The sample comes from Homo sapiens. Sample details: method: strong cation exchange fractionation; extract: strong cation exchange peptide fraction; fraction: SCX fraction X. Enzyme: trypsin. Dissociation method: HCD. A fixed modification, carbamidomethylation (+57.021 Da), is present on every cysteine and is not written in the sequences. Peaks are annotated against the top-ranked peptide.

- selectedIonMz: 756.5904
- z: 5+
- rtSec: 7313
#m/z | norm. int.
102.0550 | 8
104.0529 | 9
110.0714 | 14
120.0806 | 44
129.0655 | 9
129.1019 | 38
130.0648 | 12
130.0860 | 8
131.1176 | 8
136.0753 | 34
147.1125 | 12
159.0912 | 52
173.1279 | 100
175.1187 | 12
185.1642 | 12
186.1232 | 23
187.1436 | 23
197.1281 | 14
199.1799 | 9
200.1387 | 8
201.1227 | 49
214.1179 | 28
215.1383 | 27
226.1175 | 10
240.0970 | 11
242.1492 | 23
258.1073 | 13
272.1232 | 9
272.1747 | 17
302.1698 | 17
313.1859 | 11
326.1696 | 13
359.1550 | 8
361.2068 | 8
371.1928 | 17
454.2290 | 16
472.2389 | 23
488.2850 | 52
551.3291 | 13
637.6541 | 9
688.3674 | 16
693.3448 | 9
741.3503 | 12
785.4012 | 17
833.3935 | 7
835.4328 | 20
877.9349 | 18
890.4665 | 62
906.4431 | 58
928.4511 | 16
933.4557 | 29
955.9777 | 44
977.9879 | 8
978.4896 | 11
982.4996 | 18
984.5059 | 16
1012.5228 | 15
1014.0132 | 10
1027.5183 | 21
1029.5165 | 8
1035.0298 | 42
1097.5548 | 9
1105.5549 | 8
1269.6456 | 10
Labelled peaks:
147.1125  y1+
551.3291  y5+
906.4431  y17++
955.9777  y18++
637.6541  y18+++
1105.5549  y20++
1027.5183  y28+++
215.1383  b2+
472.2389  b4+
877.9349  b15++
1012.5228  b18++
129.1019  y1-H2O+
130.0860  y1-NH3+
785.4012  y7-NH3+
197.1281  b2-H2O+
326.1696  b3-H2O+
454.2290  b4-H2O+
978.4896  b9-H2O+
187.1436  a2+
214.1179  int VGG
359.1550  int TEQ
102.0550  imm(E)
104.0529  imm(M)
110.0714  imm(H)
136.0753  imm(Y)
159.0912  imm(W)
Top candidate: LTEQPELANKVDMVWIVGGSSVYKEAMNHPGHLK with an M+1 precursor (confidence 0.90)
Mods: none
Share of listed intensity explained: 41%
Taxon: Homo sapiens
Order not fixed by the main ion series: L1-T2, E3-Q4, P5-E6, L7-V14, G19-H29, P30-L33